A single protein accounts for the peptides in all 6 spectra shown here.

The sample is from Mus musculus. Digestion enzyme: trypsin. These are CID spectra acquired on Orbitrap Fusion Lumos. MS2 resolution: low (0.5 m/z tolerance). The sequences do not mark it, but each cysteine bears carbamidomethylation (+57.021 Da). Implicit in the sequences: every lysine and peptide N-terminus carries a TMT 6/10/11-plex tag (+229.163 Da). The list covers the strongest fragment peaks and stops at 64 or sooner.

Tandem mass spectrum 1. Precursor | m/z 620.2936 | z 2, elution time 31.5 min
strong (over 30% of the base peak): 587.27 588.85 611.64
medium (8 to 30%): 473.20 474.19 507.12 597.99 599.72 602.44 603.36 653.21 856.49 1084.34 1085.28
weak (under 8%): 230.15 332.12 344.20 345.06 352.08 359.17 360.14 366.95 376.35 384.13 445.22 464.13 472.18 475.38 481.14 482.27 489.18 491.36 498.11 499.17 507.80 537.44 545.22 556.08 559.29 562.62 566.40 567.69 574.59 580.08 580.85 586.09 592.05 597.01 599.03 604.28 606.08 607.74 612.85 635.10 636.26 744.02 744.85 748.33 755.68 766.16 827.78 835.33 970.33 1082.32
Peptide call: DEIPGDNNH (prob. 99%)
Marked peaks: 345.06 is b1, 384.13 is y3, 474.19 is b2, 475.38 is b2 iso1, 481.14 is y4-H2O, 556.08 is y5, 559.29 is a3, 587.27 is b3, 611.64 is prec-H2O 2+, 636.26 is y6-NH3, 653.21 is y6, 748.33 is y7-H2O, 766.16 is y7, 856.49 is b6, 970.33 is b7, 1084.34 is b8, 1085.28 is b8 iso1

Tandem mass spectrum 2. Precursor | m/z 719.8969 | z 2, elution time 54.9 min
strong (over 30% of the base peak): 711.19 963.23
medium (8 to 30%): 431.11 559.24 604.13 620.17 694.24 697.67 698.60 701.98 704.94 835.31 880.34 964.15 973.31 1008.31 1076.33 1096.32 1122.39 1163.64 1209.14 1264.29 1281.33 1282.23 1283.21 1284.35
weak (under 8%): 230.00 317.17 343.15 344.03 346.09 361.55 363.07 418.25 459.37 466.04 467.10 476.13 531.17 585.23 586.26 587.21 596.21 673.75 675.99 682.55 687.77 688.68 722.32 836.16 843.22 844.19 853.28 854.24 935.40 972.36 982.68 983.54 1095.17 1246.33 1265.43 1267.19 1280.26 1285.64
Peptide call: SNQYLQISTR (prob. 99%)
Marked peaks: 317.17 is b1, 346.09 is y3-NH3, 363.07 is y3, 431.11 is b2, 476.13 is y4, 531.17 is a3, 559.24 is b3, 586.26 is y5-H2O, 604.13 is y5, 694.24 is a4, 711.19 is prec-H2O 2+, 722.32 is b4, 835.31 is b5, 836.16 is b5 iso1, 880.34 is y7, 935.40 is a6, 963.23 is b6, 964.15 is b6 iso1, 1008.31 is y8, 1076.33 is b7, 1122.39 is y9, 1163.64 is b8, 1246.33 is b9-H2O, 1264.29 is b9, 1265.43 is b9 iso1

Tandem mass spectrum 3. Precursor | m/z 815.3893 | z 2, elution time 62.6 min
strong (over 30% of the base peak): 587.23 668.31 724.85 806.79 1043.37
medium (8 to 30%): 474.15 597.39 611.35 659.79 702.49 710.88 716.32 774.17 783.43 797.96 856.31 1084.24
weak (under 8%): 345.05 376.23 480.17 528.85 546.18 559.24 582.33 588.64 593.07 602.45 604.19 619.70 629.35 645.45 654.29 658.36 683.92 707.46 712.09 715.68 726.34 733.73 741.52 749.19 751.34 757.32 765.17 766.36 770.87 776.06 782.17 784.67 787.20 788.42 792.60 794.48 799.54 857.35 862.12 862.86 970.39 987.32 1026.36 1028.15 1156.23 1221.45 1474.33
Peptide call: DEIPGDNNHNLY (prob. 99%)
Marked peaks: 345.05 is b1, 474.15 is b2, 546.18 is y4, 559.24 is a3, 587.23 is b3, 611.35 is b9 2+, 668.31 is b10 2+, 724.85 is b11 2+, 757.32 is y6-NH3, 774.17 is y6, 856.31 is b6, 857.35 is b6 iso1, 970.39 is b7, 1026.36 is y9-NH3, 1043.37 is y9, 1084.24 is b8, 1221.45 is b9

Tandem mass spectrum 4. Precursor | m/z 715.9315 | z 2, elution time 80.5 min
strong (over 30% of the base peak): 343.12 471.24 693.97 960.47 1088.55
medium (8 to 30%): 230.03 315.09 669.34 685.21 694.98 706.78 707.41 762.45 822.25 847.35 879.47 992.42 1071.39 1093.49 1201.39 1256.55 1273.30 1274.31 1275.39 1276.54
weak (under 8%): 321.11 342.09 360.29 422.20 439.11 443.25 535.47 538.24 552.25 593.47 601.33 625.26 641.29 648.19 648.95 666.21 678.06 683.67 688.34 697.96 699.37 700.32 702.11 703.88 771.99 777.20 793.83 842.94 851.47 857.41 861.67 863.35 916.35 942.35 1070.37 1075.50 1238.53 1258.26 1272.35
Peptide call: IQPTPIITYR (prob. 99%)
Marked peaks: 315.09 is a1, 321.11 is y2-NH3, 343.12 is b1, 422.20 is y3-NH3, 439.11 is y3, 443.25 is a2, 471.24 is b2, 552.25 is y4, 641.29 is a4, 669.34 is b4, 706.78 is prec-H2O 2+, 762.45 is y6, 851.47 is a6, 863.35 is y7, 879.47 is b6, 960.47 is y8, 992.42 is b7, 1088.55 is y9, 1093.49 is b8, 1256.55 is b9

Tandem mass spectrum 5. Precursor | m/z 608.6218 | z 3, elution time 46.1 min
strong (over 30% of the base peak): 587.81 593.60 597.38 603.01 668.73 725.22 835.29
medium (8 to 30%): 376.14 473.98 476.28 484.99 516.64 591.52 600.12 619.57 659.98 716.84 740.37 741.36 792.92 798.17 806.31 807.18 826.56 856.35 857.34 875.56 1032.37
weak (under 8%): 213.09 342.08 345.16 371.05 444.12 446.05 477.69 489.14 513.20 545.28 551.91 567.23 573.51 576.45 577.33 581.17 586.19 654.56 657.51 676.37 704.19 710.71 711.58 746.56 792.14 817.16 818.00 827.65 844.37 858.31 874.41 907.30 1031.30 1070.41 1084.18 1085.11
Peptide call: DEIPGDNNHNLYGH (prob. 99%)
Marked peaks: 213.09 is y2, 345.16 is b1, 376.14 is y3, 473.98 is b2, 484.99 is y8 2+, 489.14 is y4, 586.19 is y5-NH3, 619.57 is y11 2+, 668.73 is b10 2+, 725.22 is b11 2+, 740.37 is y6 or y13 2+, 806.31 is b12 2+, 835.29 is b13 2+, 856.35 is b6, 857.34 is b6 iso1

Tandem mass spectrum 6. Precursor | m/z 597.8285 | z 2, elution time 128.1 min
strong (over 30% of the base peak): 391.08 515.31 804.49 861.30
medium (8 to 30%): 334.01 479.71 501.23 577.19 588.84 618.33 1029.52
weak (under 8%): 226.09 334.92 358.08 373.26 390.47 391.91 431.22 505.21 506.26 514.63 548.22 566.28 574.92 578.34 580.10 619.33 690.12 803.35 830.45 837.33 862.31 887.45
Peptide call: QFLWGPAF (prob. 99%)
Marked peaks: 334.01 is y3, 391.08 is y4, 391.91 is y4 iso1, 505.21 is b2, 577.19 is y5, 578.34 is y5 iso1, 588.84 is prec-H2O 2+, 618.33 is b3, 619.33 is b3 iso1, 804.49 is b4, 861.30 is b5, 862.31 is b5 iso1, 1029.52 is b7

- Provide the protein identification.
  Sucrase-isomaltase, intestinal (Sis, F8VQM5).